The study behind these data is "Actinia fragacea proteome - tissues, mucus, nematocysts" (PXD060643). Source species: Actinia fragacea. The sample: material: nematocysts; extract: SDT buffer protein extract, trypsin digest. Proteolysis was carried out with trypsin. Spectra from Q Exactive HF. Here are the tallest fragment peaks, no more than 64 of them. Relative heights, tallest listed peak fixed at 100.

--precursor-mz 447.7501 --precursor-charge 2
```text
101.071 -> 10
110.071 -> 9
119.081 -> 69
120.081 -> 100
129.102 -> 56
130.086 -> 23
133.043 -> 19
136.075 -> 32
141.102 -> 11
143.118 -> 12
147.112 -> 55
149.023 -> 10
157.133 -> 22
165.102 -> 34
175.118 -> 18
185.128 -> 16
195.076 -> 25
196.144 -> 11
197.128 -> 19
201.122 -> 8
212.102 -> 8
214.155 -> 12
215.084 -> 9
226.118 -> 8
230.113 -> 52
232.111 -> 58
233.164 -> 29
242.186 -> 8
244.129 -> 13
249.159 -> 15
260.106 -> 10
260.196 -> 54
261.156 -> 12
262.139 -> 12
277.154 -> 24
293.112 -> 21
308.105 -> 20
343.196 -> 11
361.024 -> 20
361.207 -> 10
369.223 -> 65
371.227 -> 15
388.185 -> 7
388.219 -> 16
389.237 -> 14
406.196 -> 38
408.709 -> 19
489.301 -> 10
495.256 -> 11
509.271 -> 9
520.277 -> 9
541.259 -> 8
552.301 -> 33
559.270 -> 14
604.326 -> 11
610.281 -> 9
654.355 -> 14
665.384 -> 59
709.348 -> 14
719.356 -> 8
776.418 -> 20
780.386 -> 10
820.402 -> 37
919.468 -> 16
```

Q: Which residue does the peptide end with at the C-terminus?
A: Lysine, K.

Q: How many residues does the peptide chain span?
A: The peptide has 7 residues.

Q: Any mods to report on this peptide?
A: No reportable modification.

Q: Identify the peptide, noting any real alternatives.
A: {"TQLYEIK": 0.99}

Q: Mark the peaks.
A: 101.071 -> immonium Q; 129.102 -> y1-H2O; 130.086 -> y1-NH3; 136.075 -> immonium Y; 147.112 -> y1; 212.102 -> b2-H2O; 230.113 -> b2; 242.186 -> y2-H2O; 260.196 -> y2; 343.196 -> b3; 371.227 -> y3-H2O; 388.185 -> int LYE-H2O; 388.219 -> y6-H2O^2+; 389.237 -> y3; 406.196 -> int LYE; 552.301 -> y4; 665.384 -> y5; 776.418 -> y6-NH3

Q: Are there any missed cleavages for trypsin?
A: No, none.

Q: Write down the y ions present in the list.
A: y1, y2, y3, y4 and y5.

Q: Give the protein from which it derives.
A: Adseverin-like (LOC116296709, A0A6P8I6H3, Actinia tenebrosa), residues 144 to 150.

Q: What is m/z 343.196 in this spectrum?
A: The m/z 343.196 peak is b3, meaning the first 3 residues (TQL), charge 1+.